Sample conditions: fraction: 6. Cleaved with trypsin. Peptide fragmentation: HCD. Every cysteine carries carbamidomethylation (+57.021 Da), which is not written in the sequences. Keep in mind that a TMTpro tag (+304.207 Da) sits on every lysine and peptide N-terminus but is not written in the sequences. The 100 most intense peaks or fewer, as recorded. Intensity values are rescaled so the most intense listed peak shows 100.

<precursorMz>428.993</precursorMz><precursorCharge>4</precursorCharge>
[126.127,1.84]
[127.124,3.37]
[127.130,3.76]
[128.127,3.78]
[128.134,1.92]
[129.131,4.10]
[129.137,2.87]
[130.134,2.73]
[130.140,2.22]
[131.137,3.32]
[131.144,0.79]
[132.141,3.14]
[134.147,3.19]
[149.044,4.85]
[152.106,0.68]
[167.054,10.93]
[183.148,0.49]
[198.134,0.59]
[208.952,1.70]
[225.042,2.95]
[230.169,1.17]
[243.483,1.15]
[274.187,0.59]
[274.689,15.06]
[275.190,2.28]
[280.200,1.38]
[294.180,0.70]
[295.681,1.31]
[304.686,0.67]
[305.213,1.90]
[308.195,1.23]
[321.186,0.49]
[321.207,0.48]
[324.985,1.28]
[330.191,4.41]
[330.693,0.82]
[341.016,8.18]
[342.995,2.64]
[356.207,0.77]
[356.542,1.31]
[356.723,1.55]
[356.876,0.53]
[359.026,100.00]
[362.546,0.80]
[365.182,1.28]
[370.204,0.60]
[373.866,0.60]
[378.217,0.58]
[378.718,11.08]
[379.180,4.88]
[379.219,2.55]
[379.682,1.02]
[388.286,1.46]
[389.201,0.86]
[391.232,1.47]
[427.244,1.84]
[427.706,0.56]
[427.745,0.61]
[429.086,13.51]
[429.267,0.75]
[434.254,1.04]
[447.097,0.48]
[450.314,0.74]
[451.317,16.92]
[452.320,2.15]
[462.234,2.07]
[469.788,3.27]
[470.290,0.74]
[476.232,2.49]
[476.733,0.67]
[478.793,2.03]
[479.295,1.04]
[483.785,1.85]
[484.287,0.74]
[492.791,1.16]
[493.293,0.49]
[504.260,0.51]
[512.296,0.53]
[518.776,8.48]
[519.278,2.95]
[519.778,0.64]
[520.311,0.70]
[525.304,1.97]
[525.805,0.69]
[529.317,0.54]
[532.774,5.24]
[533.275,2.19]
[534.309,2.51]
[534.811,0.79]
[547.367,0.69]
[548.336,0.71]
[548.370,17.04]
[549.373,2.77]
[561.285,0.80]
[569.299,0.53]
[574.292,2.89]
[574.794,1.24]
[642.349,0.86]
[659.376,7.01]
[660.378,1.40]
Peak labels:
- 451.317: y1
- 548.370: y2
- 274.689: y2^2
- 434.254: b1
- 295.681: b2^2
- 379.180: b3^2
- 476.232: b5^2
- 532.774: b6^2
- 659.376: b3-98
- 330.191: b3-98^2
- 378.718: b4-98^2
- 483.785: b6-98^2
- 534.309: b7-98^2
- 574.292: b7-18^2
- 308.195: int(PPL)
- 305.213: tag ion
- 126.127: reporter
- 127.124: reporter
- 127.130: reporter
- 128.127: reporter
- 128.134: reporter
- 129.131: reporter
- 129.137: reporter
- 130.134: reporter
- 130.140: reporter
- 131.137: reporter
- 131.144: reporter
- 132.141: reporter
- 134.147: reporter
- 275.190: y2^2 13C
- 330.693: b3-98^2 13C
- 379.219: b4-98^2 13C
- 379.682: b3^2 13C
- 452.320: y1 13C
- 476.733: b5^2 13C
- 484.287: b6-98^2 13C
- 533.275: b6^2 13C
- 534.811: b7-98^2 13C
- 549.373: y2 13C
- 574.794: b7-18^2 13C
- 660.378: b3-98 13C
Candidate: ERS(+79.97)PPLTPK, probability 0.99
Molecular formula: C61[13C]14H128N15[15N]4O23P
Monoisotopic mass: 1711.9519 Da
Bonds covered: 7 of 8
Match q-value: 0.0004
Measured neutral mass: 1711.943 Da
Order not shown by the fragments: none